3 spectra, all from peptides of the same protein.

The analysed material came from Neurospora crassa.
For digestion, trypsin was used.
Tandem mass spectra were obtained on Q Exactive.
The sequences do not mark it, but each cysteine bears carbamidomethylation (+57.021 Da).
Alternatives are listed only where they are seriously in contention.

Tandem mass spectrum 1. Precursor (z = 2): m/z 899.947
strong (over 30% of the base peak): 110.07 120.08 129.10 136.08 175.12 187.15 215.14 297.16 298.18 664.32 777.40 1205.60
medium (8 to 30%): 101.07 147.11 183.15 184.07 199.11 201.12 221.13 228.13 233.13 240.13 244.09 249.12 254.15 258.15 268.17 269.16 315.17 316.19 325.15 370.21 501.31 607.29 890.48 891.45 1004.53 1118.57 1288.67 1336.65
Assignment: TLTFMSNNLIGGFNNR (near certain)
Ion assignments: immonium F = 120.08; y1 = 175.12; a2 = 187.15; b2 = 215.14; int(TF-CO) = 221.13; int(NL) = 228.13; int(TF) = 249.12; b3-H2O = 298.18; b3 = 316.19; y5 = 607.29; y6 = 664.32; y7 = 777.40; y8 = 890.48; y9 = 1004.53; y10 = 1118.57; y11 = 1205.60; y12 = 1336.65

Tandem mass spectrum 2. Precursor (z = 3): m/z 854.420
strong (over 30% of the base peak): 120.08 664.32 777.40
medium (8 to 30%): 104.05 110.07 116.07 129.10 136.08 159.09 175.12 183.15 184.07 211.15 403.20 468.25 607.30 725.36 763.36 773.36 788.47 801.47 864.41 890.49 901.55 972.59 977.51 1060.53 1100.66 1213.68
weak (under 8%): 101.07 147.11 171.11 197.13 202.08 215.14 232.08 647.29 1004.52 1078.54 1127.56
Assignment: KYNDELTLTFMSNNLIGGFNNR (near certain)
Ion assignments: immonium M = 104.05; immonium F = 120.08; immonium Y = 136.08; int(IG) = 171.11; y1 = 175.12; int(SN-H2O) = 184.07; int(LT-H2O) = 197.13; int(SN) = 202.08; int(LT) = 215.14; y3 = 403.20; y5 = 607.30; y6-NH3 = 647.29; y6 = 664.32; b6 = 763.36; y7 = 777.40; b7 = 864.41; y8 = 890.49; y9 = 1004.52; b9-H2O = 1060.53; b9 = 1078.54

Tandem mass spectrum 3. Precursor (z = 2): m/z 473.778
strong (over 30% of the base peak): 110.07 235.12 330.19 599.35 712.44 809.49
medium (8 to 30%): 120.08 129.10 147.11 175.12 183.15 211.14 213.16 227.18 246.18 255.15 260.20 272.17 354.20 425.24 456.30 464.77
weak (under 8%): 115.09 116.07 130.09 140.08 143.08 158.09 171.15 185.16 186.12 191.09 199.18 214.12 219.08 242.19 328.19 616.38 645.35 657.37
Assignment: HPLE(+14.02)ALPR (very likely)
Ion assignments: immonium H = 110.07; y1-NH3 = 158.09; y1 = 175.12; int(PL-CO) = 183.15; int(PL) = 211.14; b2 = 235.12; y2-NH3 = 255.15; y2 = 272.17; int(LE(+14.02)A) = 328.19; b3-H2O = 330.19; int(PLE(+14.02)) = 354.20; int(PLE(+14.02)A) = 425.24; y4 = 456.30; p-H2O++ = 464.77; y5 = 599.35; b6-H2O = 657.37; y6 = 712.44; y7 = 809.49

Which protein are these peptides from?
Elongation factor 1-gamma (NCU03826, Q7S7R7).

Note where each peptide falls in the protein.
HPLEALPR (250-257), KYNDELTLTFMSNNLIGGFNNR (298-319), TLTFMSNNLIGGFNNR (304-319).

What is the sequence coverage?
7% of the sequence (30 out of 408 residues).